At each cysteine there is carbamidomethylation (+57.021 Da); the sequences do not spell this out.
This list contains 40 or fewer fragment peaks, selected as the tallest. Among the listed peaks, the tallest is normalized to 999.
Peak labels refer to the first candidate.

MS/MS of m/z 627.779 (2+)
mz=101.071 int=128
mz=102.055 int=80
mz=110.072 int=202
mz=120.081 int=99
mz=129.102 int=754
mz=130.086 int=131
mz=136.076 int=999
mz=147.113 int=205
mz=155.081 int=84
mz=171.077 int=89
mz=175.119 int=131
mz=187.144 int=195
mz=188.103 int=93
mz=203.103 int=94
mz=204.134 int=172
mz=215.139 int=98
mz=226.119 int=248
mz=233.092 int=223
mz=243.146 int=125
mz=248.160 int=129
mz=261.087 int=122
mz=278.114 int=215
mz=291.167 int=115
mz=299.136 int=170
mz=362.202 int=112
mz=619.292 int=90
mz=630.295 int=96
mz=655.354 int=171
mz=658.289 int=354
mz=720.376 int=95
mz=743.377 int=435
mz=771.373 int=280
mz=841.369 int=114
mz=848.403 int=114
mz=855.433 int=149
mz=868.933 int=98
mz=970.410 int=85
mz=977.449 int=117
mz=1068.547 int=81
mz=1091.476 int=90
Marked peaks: {"248.160": "y2 +KT", "362.202": "y3 +N", "848.403": "y7", "977.449": "y8 +E", "1091.476": "y9 +N", "278.114": "b2 +YN", "102.055": "y1-H2O", "261.087": "b2-NH3", "136.076": "imm(Y)"}
Proposed sequence: YNEDEELNKT
Probability correct: 99%
Theoretical neutral mass: 1253.5412 Da
Matched intensity: 27%
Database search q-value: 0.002
Specificity: one end was not made by the enzyme
Residues the ladder does not order: D4-L7, K9-T10

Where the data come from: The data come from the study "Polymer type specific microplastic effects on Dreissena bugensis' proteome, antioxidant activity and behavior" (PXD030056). Sampled organism(s): Dreissena rostriformis bugensis. Recorded for this sample: material: digestive gland. Digested with trypsin. Instrument for these spectra: Q Exactive HF-X.